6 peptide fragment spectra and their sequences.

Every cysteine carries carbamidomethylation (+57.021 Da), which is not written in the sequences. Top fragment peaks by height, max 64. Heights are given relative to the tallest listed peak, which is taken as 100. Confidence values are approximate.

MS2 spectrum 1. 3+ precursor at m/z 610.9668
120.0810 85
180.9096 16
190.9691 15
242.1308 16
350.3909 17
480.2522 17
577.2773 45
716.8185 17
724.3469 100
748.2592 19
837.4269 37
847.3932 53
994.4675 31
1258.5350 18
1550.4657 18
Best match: DDYRTPVFIFERLC
How sure: 0.90
Modifications: only the fixed ones
Molecular formula: C83H123N21O24S
Error: +0.8 ppm
Intensity explained: 70%
Bonds covered: 4 of 13
Fragment assignments:
724.3469: y5
120.0810: immonium F
847.3932: b7
577.2773: y4
837.4269: y6
994.4675: b8

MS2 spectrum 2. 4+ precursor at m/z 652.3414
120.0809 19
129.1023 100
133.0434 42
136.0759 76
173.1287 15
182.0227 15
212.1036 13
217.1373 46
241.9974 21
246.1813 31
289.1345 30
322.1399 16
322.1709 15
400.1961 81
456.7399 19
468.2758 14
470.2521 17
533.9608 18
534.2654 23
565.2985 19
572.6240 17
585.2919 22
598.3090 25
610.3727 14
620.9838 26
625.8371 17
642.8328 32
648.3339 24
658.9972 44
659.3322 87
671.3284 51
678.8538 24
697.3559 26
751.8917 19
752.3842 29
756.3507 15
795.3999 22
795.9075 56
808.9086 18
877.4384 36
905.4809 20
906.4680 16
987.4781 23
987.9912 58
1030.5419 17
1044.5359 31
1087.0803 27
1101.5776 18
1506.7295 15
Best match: DRVYHQLMGHRPQLENLLCKV
How sure: 0.90
Modifications: only the fixed ones
Molecular formula: C113H184N36O31S2
Error: -0.2 ppm
Intensity explained: 41%
Bonds covered: 9 of 20
Fragment assignments:
659.3322: b16(3+) isotope
400.1961: b6(2+)
136.0759: immonium Y
987.9912: b16(2+)
671.3284: b5
658.9972: b16(3+)
133.0434: immonium C(cam)
1044.5359: b17(2+)
246.1813: y2
620.9838: b15(3+)
697.3559: b11(2+)
534.2654: b4
456.7399: b7(2+)

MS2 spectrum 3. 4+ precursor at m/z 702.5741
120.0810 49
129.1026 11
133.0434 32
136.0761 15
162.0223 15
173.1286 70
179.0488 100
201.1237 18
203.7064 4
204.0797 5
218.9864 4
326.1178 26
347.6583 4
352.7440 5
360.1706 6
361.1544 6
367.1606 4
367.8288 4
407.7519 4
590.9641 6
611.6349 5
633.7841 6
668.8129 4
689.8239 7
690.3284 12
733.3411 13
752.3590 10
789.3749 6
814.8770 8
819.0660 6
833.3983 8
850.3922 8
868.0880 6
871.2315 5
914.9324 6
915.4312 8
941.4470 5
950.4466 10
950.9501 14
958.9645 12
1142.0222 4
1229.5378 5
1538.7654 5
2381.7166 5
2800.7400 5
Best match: TVCAKVCHKDHEISYAKYGSFFC
How sure: 0.90
Modifications: only the fixed ones
Molecular formula: C124H183N33O36S3
Error: +0.3 ppm
Intensity explained: 69%
Bonds covered: 10 of 22
Fragment assignments:
179.0488: y1
173.1286: a2
120.0810: immonium F
133.0434: immonium C(cam)
326.1178: y2
201.1237: b2
136.0761: immonium Y
950.9501: b16(2+) isotope
733.3411: b12(2+)
950.4466: b16(2+)
915.4312: b15(2+) isotope
833.3983: b14(2+)
361.1544: b3
360.1706: internal-CAK
914.9324: b15(2+)
941.4470: b16-H2O(2+)
1229.5378: y10
668.8129: b11(2+)

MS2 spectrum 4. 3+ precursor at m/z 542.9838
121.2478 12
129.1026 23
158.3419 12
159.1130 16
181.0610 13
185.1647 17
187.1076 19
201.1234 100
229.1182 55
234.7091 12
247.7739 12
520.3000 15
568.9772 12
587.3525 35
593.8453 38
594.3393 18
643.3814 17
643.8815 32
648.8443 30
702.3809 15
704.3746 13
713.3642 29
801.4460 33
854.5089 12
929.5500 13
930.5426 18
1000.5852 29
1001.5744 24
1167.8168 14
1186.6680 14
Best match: DLIVSVAKVDERLIG
How sure: 0.99
Modifications: none
Molecular formula: C72H127N19O23
Error: -3.5 ppm
Intensity explained: 55%
Bonds covered: 8 of 14
Fragment assignments:
201.1234: a2
229.1182: b2
593.8453: y11(2+)
587.3525: y5
801.4460: y7
1000.5852: y9
187.1076: internal-VS
643.3814: y12(2+)
159.1130: internal-VS-CO
702.3809: y6
1186.6680: y11
929.5500: y8

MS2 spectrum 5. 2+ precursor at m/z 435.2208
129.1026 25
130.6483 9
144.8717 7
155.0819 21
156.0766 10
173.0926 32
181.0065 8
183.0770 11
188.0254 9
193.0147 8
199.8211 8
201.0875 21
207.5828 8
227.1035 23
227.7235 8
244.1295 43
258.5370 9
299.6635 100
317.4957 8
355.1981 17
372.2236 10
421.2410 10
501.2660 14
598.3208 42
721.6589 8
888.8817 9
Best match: EAAPEKPQ
How sure: 0.99
Modifications: none
Molecular formula: C37H60N10O14
Error: -2.3 ppm
Intensity explained: 66%
Bonds covered: 5 of 7
Fragment assignments:
299.6635: y5(2+)
244.1295: y2
598.3208: y5
173.0926: a2
227.1035: y2-NH3
201.0875: b2
355.1981: y3-NH3
501.2660: y4
183.0770: b2-H2O
372.2236: y3

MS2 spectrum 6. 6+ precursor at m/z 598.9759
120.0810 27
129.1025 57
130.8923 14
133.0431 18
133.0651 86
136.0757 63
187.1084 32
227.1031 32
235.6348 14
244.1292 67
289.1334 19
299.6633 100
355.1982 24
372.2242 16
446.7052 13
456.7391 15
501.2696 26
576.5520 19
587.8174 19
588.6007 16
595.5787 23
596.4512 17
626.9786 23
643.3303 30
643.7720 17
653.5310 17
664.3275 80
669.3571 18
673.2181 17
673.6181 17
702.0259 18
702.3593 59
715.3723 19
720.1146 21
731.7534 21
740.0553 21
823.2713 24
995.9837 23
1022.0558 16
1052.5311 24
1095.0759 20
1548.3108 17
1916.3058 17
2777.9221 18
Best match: DRVYHQLM(+15.99)GHRPQLENLLCKVNEAAPEKPQ selected as M+2
How sure: 0.85
Modifications: oxidation on M8
Molecular formula: C154H248N48O47S2
Intensity explained: 48%
Bonds covered: 8 of 29
Fragment assignments:
299.6633: y5(2+)
664.3275: b16(3+)
244.1292: y2
136.0757: immonium Y
702.3593: b17(3+) isotope
227.1031: y2-NH3
501.2696: y4
355.1982: y3-NH3
1052.5311: b17(2+)
995.9837: b16(2+)
289.1334: internal-CK
669.3571: y6
133.0431: immonium C(cam)
702.0259: b17(3+)
372.2242: y3
456.7391: b7(2+)

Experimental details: The proteins were cleaved with Asp-N. Spectra were recorded on Orbitrap Exploris 480 using HCD fragmentation.